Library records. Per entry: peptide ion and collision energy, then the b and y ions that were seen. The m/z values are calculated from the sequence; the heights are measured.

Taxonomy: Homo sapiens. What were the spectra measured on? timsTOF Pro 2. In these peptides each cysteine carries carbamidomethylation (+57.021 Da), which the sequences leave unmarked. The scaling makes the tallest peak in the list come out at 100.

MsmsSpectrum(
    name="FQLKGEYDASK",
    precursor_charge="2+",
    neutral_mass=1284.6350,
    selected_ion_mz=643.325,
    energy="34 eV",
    m_z=[234.1448, 276.1343, 389.2183, 420.2089, 517.3133, 574.3348, 583.2722, 703.3774, 712.3148, 769.3363, 866.4407, 897.4312, 981.4677, 1010.5153, 1052.5048, 1138.5739],
    ab=[28, 48, 24, 30, 15, 24, 41, 33, 49, 100, 20, 46, 13, 40, 29, 27],
    label=["y2", "b2", "b3", "y4", "b4", "b5", "y5", "b6", "y6", "y7", "b7", "y8", "b8", "y9", "b9", "y10"]
)

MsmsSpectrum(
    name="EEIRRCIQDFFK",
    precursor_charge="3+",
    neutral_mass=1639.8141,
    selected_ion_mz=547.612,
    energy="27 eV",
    m_z=[441.2496, 556.2766, 600.7932, 674.3273, 684.3351, 747.8616],
    ab=[38, 62, 93, 62, 56, 100],
    label=["y3", "y4", "b9++", "b10++", "y5", "b11++"]
)

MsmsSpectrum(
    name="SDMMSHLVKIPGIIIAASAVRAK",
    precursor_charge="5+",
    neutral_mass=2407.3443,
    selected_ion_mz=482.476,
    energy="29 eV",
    m_z=[351.7165, 374.2510, 473.3195, 544.3566, 556.8611, 689.2382, 773.4628, 818.4517, 886.5469, 1142.5697],
    ab=[65, 58, 57, 51, 100, 6, 43, 52, 46, 51],
    label=["y7++", "y3", "y4", "y5", "y11++", "b6", "y8", "b15++", "y9", "b10"]
)

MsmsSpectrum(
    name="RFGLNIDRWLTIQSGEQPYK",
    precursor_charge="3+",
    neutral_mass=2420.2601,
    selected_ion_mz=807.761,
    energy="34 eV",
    m_z=[407.2289, 579.8120, 803.4229, 807.4492, 808.3835, 816.4363, 879.4759, 943.9972, 1008.0265, 1138.0846],
    ab=[46, 44, 41, 34, 100, 39, 23, 30, 29, 24],
    label=["y3", "b9++", "y13++", "b13++", "y7", "b7", "b15++", "b16++", "b17++", "b19++"]
)

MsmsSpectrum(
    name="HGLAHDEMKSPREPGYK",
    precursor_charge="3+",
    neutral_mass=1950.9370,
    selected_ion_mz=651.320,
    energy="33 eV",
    m_z=[310.1761, 380.6723, 464.2504, 531.2905, 553.7560, 593.2930, 631.2947, 661.3321, 744.8542, 760.3373, 787.3750, 822.8936, 846.4468, 879.4356, 933.4789, 1061.5739],
    ab=[54, 85, 55, 84, 49, 100, 23, 46, 39, 53, 84, 35, 24, 57, 56, 57],
    label=["y2", "b7++", "y4", "y9++", "b10++", "y5", "b6", "y11++", "b13++", "b7", "y13++", "y14++", "y7", "y15++", "y8", "y9"]
)

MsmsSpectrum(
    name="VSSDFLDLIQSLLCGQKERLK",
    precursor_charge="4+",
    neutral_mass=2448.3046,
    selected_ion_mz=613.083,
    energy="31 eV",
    m_z=[536.2351, 666.3768, 730.4061, 764.3461, 786.9481, 858.5156, 877.4302, 901.0037, 1018.5462, 1088.5934, 1244.7144, 1331.7463],
    ab=[79, 98, 85, 84, 89, 39, 71, 100, 53, 71, 32, 52],
    label=["b5", "y11++", "y12++", "b7", "y13++", "y7", "b8", "y15++", "y8", "y18++", "y10", "y11"]
)

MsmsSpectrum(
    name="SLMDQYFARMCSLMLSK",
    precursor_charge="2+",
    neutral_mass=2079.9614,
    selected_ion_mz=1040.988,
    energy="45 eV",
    m_z=[234.1448, 332.1638, 347.2289, 478.2694, 575.2494, 678.3855, 738.3127, 1112.5193, 1243.5598, 1490.6226, 1603.7065],
    ab=[100, 89, 39, 66, 53, 72, 37, 51, 10, 37, 78],
    label=["y2", "b3", "y3", "y4", "b5", "y6", "b6", "b9", "b10", "b12", "b13"]
)